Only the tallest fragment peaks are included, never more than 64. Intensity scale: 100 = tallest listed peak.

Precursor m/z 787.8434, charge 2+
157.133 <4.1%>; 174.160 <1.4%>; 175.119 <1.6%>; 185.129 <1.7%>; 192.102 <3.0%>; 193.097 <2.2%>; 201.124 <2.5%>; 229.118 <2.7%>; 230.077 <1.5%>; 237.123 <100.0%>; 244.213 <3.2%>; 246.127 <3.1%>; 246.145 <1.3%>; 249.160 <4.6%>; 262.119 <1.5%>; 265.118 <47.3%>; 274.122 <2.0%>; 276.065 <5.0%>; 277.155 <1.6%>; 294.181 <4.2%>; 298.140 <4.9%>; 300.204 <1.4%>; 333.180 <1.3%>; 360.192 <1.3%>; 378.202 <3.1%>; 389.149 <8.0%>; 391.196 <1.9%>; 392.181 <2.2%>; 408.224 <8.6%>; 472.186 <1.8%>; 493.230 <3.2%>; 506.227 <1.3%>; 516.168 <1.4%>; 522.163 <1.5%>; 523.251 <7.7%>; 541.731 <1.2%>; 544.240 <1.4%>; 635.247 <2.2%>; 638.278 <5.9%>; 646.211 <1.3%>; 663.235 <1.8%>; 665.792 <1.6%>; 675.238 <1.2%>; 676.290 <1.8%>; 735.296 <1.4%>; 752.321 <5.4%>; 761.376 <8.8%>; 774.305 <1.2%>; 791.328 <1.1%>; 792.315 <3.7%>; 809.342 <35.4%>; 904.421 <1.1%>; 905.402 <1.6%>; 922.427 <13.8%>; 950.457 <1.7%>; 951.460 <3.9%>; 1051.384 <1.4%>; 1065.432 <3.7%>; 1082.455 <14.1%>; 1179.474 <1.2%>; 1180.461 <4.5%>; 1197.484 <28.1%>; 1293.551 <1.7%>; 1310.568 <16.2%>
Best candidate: TYIDC[Carbamidomethyl]LGNDDNFK (99%)
PTMs: carbamidomethylation on C5
Chemical formula: C67H99N17O25S
Calculated mass: 1573.6719 Da
Mass error: +0.2 ppm
Share of listed intensity explained: 85%
Source protein: Galactose/N-acetyl-D-galactosamine lectin heavy subunit 1 (hgl1, P32022)
Protein's organism: Entamoeba histolytica
Order not fixed by the main ion series: T1-Y2, F12-K13
Matched peaks:
201.124  int. ID-CO
229.118  int. ID
230.077  int. ND
237.123  a2
246.127  int. C[Carbamidomethyl]L-CO
262.119  int. NF
265.118  b2
274.122  int. C[Carbamidomethyl]L
276.065  int. DC[Carbamidomethyl]
277.155  y2-NH3
294.181  y2
360.192  b3-H2O
378.202  b3
389.149  int. IDC[Carbamidomethyl]
391.196  y3-NH3
392.181  int. YID
408.224  y3
493.230  b4
506.227  y4-NH3
523.251  y4
541.731  y9++
635.247  b5-H2O
638.278  y5
735.296  y6-NH3
752.321  y6
791.328  y7-H2O
792.315  y7-NH3
809.342  y7
904.421  y8-H2O
905.402  y8-NH3
922.427  y8
1065.432  y9-NH3
1082.455  y9
1179.474  y10-H2O
1180.461  y10-NH3
1197.484  y10
1293.551  y11-NH3
1310.568  y11

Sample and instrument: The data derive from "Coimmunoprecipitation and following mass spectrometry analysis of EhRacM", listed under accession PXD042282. The sample comes from Entamoeba histolytica HM-1:IMSS. Cleavage enzyme: trypsin. Source instrument: Orbitrap Fusion Lumos.